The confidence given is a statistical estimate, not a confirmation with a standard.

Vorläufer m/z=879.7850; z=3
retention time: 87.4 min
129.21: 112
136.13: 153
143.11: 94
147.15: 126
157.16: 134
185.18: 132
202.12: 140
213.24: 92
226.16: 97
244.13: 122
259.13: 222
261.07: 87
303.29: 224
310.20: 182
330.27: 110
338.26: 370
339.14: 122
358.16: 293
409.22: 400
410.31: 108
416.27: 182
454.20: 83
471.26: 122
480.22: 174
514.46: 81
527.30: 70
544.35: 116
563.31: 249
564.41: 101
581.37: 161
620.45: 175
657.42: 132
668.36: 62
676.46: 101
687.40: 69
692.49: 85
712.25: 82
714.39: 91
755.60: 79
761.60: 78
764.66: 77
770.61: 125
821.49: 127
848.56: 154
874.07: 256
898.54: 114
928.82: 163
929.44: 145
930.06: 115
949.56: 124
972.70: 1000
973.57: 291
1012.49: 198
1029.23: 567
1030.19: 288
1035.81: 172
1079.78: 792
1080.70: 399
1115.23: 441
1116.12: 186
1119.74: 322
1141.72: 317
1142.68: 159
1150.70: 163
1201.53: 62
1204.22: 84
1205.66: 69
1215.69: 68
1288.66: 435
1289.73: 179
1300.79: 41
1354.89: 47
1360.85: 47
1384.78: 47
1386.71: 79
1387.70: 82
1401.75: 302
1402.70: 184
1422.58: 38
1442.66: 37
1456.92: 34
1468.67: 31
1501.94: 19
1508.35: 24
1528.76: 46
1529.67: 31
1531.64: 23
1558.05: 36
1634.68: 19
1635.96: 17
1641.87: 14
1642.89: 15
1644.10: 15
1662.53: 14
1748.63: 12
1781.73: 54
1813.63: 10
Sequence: [Gln->pyro-Glu]-QLIAATISSQISGSVTSENVSRDYK
Confidence: probable
Lower-ranked matches: [Gln->pyro-Glu]-QLIAATISSQISGSVTSENVRSDYK - unlikely
Formula: C112H185N31O42
Monoisotopic mass: 2636.3293 Da
Precursor error: +1.5 ppm
Matched intensity: 43%
Backbone bonds with an ion: 12 of 24
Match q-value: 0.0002
Source protein: Phosphatidylinositol-3-phosphate phosphatase MTMR1 (Mtmr1, Q9Z2C4)
Species: Mus musculus
Order not fixed by the main ion series: Q1-I3, T6-I7, S9-Q10, S12-G13, S14-V20, S21-R22
Annotated peaks for the first candidate: 147.15 = y1; 310.20 = y2; 213.24 = y3 2+; 668.36 = y5; 1384.78 = y12; 1528.76 = y14; 1641.87 = y15; 821.49 = y15 2+; 928.82 = y17 2+; 972.70 = y18 2+; 1079.78 = y20 2+; 1115.23 = y21 2+; 1150.70 = y22 2+; 338.26 = b3; 409.22 = b4; 480.22 = b5; 129.21 = y1-H2O; 1141.72 = y22-H2O 2+; 676.46 = b7-H2O; 563.31 = b6-H2O or y4-H2O; 581.37 = y4 or b6; 1029.23 = y19 2+ or b21 2+; 874.07 = parent-H2O 3+; 136.13 = immonium Y; 410.31 = b4 iso1; 1529.67 = y14 iso1; 1642.89 = y15 iso1

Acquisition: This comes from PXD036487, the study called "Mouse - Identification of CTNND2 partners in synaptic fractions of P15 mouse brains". organism=Mus musculus. Brain subcellular fractionation gave CHAPS-solubilised synaptic membranes; co-IP used anti-CTNND2 or IgG cross-linked to protein G magnetic beads; on-bead trypsin/LysC digestion; C18 StageTip desalting; LC-MS/MS on an Orbitrap Fusion. Cleaved with trypsin. Instrument: Orbitrap Fusion (fragmentation by HCD). MS2 resolution: low (0.5 m/z tolerance).